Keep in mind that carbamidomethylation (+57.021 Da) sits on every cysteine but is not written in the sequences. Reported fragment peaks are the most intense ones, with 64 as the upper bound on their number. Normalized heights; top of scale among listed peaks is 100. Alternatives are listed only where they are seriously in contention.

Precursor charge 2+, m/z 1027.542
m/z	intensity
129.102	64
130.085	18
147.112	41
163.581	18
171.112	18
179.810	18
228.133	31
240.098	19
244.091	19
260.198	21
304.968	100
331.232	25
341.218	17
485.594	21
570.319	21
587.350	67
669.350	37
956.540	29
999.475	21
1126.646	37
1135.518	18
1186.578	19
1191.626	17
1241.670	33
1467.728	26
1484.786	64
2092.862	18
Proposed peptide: GLGADGVDKDAVNAAIQQAIK
Estimated confidence: secure
Other candidates: none
Monoisotopic mass: 2053.0804 Da
Backbone bonds with an ion: 11 of 20
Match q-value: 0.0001
Explained peaks: 587.350 y5; 129.102 y1-H2O; 1484.786 y14; 147.112 y1; 1126.646 y11; 1241.670 y12; 228.133 b3; 956.540 y9; 1467.728 b16; 331.232 y3; 260.198 y2; 999.475 b11; 570.319 y5-NH3; 244.091 GAD internal; 171.112 b2; 130.085 y1-NH3

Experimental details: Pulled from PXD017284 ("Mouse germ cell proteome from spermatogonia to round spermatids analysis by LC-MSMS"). Organism(s): Mus musculus. Experimental condition: material: male germ cells; fraction: fraction 3. The proteins underwent trypsin digestion. Spectra from Q Exactive HF, fragmentation method HCD.